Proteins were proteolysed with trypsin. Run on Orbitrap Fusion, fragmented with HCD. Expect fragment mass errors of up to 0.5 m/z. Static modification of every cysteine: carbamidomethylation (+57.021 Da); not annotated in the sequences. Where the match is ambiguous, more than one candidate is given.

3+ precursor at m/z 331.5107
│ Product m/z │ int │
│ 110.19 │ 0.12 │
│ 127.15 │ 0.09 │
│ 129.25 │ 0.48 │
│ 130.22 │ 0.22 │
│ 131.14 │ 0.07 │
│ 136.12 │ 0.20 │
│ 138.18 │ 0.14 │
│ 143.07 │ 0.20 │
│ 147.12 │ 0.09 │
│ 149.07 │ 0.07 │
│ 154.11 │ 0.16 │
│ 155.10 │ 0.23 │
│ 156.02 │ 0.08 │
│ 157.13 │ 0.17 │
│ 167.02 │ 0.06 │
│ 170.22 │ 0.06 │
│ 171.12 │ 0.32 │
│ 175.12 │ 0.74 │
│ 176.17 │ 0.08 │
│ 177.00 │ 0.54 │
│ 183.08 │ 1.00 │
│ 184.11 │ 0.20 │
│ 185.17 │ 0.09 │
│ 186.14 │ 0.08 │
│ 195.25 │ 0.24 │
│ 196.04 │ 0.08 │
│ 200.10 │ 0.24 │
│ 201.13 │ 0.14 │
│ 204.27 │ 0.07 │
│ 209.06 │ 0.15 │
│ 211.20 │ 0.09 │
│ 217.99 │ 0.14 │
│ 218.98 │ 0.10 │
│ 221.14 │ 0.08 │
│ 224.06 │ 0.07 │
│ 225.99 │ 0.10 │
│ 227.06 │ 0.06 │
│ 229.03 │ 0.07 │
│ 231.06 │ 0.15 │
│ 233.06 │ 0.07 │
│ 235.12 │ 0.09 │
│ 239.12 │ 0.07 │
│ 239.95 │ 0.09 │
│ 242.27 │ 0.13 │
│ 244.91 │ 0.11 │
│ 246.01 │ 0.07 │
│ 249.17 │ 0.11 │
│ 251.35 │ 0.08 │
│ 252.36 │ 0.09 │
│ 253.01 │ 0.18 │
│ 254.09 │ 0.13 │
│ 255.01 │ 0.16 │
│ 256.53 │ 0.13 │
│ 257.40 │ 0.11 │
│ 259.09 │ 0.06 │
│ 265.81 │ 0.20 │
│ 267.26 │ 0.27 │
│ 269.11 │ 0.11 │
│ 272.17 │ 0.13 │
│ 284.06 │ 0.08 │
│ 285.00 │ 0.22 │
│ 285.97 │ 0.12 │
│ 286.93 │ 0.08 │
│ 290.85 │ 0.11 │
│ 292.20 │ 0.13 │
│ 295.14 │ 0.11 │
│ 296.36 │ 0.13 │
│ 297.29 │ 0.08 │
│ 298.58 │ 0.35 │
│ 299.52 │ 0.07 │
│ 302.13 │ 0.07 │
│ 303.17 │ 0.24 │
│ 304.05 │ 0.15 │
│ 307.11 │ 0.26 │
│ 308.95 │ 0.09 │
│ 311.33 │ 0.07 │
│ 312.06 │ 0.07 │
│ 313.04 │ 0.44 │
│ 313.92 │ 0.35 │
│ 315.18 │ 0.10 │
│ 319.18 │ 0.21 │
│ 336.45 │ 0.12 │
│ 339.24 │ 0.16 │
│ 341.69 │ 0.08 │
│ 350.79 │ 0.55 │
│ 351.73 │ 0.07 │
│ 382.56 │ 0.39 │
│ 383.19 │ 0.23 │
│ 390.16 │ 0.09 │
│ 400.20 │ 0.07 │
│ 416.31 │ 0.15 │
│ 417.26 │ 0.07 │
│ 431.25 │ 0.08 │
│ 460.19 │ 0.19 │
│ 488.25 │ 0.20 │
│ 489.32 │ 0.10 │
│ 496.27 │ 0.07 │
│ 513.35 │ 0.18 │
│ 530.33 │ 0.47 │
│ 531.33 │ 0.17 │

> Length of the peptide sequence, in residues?
It contains 8 residues.

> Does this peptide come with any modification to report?
Yes. Reportable: oxidation on M4.

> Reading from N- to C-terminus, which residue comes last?
Arginine, i.e. R.

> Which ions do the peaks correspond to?
175.12 (y1), 229.03 (b2), 265.81 (y4 2+), 303.17 (y2), 339.24 (y5 2+), 382.56 (y6 2+), 416.31 (y3), 530.33 (y4), 531.33 (y4 13C)

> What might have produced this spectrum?
EVSM[+15.9949]NIKR
Match confidence: 98%

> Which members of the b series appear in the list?
b2.

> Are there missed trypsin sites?
The chain stayed uncut after K7, which makes 1.

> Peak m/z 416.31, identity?
The peak at m/z 416.31 is the ion y3, which here means the last 3 residues (IKR), charge 1+.